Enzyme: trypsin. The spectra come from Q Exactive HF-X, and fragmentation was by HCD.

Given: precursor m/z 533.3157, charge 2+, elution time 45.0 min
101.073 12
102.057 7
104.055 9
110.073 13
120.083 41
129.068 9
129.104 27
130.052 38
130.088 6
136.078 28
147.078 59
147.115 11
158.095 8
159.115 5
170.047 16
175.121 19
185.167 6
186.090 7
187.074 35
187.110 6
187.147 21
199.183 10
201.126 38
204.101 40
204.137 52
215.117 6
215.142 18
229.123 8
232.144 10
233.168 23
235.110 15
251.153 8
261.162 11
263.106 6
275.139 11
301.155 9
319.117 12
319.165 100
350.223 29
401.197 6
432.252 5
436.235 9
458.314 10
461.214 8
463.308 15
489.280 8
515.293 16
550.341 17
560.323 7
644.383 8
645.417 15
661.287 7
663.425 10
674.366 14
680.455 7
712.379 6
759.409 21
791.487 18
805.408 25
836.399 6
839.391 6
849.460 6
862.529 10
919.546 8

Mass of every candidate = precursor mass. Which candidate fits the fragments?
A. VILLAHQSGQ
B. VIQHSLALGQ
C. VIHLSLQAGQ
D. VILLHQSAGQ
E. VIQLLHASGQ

The peptide is VIHLSLQAGQ (C).

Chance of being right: 99%
Identified fragments: y1 (147.078) | y2 (204.101) | y3 (275.139) | b3 (350.223) | b4 (463.308) | b5 (550.341) | b6 (663.425) | b7 (791.487) | b8 (862.529) | b9 (919.546) | y1-H2O (129.068) | y1-NH3 (130.052) | y2-H2O (186.090) | y2-NH3 (187.074) | b6-H2O (645.417) | a2 (185.167) | imm Q (101.073) | imm H (110.073)